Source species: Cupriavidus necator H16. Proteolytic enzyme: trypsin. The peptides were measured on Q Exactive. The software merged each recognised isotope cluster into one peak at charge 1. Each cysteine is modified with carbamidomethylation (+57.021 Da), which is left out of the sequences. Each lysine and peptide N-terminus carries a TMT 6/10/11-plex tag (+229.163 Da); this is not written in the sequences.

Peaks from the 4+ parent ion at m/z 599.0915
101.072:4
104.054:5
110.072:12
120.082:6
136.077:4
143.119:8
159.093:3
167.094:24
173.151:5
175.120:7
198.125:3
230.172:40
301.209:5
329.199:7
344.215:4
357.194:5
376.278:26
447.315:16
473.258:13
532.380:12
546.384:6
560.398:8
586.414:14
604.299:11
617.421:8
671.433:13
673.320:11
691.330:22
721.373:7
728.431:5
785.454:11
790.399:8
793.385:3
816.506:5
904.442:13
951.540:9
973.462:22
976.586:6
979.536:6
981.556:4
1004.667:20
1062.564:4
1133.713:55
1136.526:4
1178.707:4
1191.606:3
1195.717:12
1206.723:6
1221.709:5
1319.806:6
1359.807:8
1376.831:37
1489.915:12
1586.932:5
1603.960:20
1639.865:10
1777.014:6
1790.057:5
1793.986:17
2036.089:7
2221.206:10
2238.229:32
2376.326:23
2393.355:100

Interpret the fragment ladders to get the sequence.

The precursor's neutral mass is 2392.337 Da, given m/z 599.0915 and charge 4+.

y series, C-terminal end first, starting from the mass of water plus a proton (19.018):
y1 376.278: +357.260 = K(+229.16)
y2 532.380: +156.102 = R
y4 1004.667: +472.287 = possibly D + K(+229.16)
y6 1206.723: +202.056 = possibly D + S
y7 1319.806: +113.083 = L/I
y8 1376.831: +57.025 = G
y9 1489.915: +113.084 = L/I
y10 1603.960: +114.045 = N
y? 1790.057: +186.097 = possibly W, or S + V
How far from the last y ion to MH+? 603.29 = a gap that this step does not resolve

b ions in order from the N-terminus, measured from a proton (1.007):
b1 344.215: +343.208 = N with the terminal +229.16
b2 473.258: +129.043 = E
b3 604.299: +131.041 = M
b4 691.330: +87.031 = S
b5 790.399: +99.069 = V
b6 904.442: +114.043 = N

Partial sequence: NEMSVNLGL(202.056 Da)(472.287 Da)RK. I and L are not distinguished.

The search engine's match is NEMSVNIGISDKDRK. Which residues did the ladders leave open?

202.056: SD, 202.059 by calculation
472.287: K(+229.16)D, 472.285 by calculation
Its calculated mass is 2392.335 Da, and the precursor gives 2392.337.

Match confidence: confident, 99%
Peak annotations:
ion	m/z
imm(M)	104.054
cleaved tag	230.172
b(1)+	344.215
y(1)+	376.278
b(2)+	473.258
y(2)+	532.380
b(3)+	604.299
b(4)-H2O+	673.320
b(4)+	691.330
b(5)+	790.399
b(6)+	904.442
y(4)+	1004.667
y(6)+	1206.723
y(7)+	1319.806
y(8)-NH3+	1359.807
y(8)+	1376.831
y(9)+	1489.915
y(10)-NH3+	1586.932
y(10)+	1603.960
y(12)+	1790.057
parent+	2393.355